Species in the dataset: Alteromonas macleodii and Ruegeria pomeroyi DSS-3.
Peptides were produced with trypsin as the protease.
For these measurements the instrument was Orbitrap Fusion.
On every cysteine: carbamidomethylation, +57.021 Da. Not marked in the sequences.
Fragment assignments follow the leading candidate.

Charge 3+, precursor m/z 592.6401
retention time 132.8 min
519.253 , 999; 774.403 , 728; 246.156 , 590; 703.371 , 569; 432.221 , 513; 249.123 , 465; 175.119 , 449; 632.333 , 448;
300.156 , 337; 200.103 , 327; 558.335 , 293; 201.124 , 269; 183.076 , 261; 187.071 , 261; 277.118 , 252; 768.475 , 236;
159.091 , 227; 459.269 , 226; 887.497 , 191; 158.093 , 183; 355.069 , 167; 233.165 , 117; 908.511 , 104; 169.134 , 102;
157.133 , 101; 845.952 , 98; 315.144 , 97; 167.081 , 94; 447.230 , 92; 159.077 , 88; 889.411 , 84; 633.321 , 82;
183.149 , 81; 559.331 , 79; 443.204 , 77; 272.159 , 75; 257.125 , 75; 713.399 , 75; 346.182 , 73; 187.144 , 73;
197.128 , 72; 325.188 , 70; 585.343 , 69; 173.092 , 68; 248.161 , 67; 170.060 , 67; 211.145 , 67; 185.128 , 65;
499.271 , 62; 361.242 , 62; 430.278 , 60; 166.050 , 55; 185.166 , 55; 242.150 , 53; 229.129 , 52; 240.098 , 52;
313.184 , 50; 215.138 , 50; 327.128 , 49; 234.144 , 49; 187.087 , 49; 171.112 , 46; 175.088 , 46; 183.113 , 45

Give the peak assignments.
internal-IA-CO (157.133) | y1-NH3+ (158.093) | a2+ (159.077) | immonium W (159.091) | y1+ (175.119) | internal-LS-H2O (183.113) | internal-IA (185.128) | b2+ (187.071) | internal-LS (201.124) | y2-NH3+ (229.129) | internal-QI (242.150) | y2+ (246.156) | internal-QQ (257.125) | a3+ (272.159) | b3+ (300.156) | internal-WQ (315.144) | y4+ (432.221) | internal-WQQ (443.204) | b4+ (447.230) | y10-H2O++ (499.271) | y5+ (519.253) | y6+ (632.333) | y7+ (703.371) | y8+ (774.403) | y9+ (887.497) | b7+ (889.411)

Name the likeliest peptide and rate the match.
ADIFWQQIAALSGEAR, probability 0.99

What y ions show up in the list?
y1, y2, y4, y5, y6, y7, y8 and y9.